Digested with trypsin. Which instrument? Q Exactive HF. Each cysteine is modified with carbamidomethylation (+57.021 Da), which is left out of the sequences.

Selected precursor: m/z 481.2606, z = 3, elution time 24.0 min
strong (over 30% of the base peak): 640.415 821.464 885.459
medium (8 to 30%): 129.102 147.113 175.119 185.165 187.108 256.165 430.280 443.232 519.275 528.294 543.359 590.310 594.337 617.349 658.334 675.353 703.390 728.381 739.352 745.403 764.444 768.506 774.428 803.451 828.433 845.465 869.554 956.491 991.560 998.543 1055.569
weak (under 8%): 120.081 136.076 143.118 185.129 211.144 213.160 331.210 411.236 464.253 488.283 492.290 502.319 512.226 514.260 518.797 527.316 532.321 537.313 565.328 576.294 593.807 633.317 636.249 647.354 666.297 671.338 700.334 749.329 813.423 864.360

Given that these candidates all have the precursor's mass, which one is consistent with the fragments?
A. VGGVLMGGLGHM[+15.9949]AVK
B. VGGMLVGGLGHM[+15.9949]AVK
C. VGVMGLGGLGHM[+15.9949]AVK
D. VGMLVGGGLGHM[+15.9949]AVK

Final answer: C, VGVMGLGGLGHM[+15.9949]AVK.

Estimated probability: 0.99
Labelled peaks: 129.102 -> a2 | 147.113 -> y1 | 256.165 -> b3 | 411.236 -> y9-CH4SO(2+) | 443.232 -> y9(2+) | 464.253 -> y4 | 537.313 -> y5-CH4SO | 593.807 -> y12(2+) | 594.337 -> y6-CH4SO | 658.334 -> y6 | 764.444 -> y8-CH4SO | 821.464 -> y9-CH4SO | 828.433 -> y8 | 885.459 -> y9 | 998.543 -> y10 | 1055.569 -> y11